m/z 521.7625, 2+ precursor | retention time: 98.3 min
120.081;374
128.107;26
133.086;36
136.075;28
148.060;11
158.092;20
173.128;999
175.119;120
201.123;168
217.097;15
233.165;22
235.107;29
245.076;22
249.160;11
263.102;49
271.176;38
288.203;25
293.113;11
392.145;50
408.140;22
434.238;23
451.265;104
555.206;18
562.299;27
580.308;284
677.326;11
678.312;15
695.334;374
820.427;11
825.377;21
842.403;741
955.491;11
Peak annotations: imm F at 120.081, imm Y at 136.075, y1-NH3 at 158.092, a2 at 173.128, y1 at 175.119, b2 at 201.123, FD-CO internal at 235.107, DE internal at 245.076, FD internal at 263.102, y2-NH3 at 271.176, y2 at 288.203, EY internal at 293.113, FDE internal at 392.145, DEY internal at 408.140, y3-NH3 at 434.238, y3 at 451.265, FDEY internal at 555.206, y4-H2O at 562.299, y4 at 580.308, y5-H2O at 677.326, y5-NH3 at 678.312, y5 at 695.334, y6-NH3 at 825.377, y6 at 842.403, y7 at 955.491
Ranking:
1. SLFDEYLR (prob. 0.99)
Modified residues: none; Formula: C48H71N11O15; Monoisotopic mass: 1041.5131 Da; From protein: Uncharacterized protein (AXG93_399s1250, A0A176WL04); Residues the ladder does not order: none

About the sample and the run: In terms of species, the sample is from Marchantia polymorpha. The protein sample was treated with trypsin for digestion. MS instrument: Orbitrap Exploris 480 | fragmentation: HCD.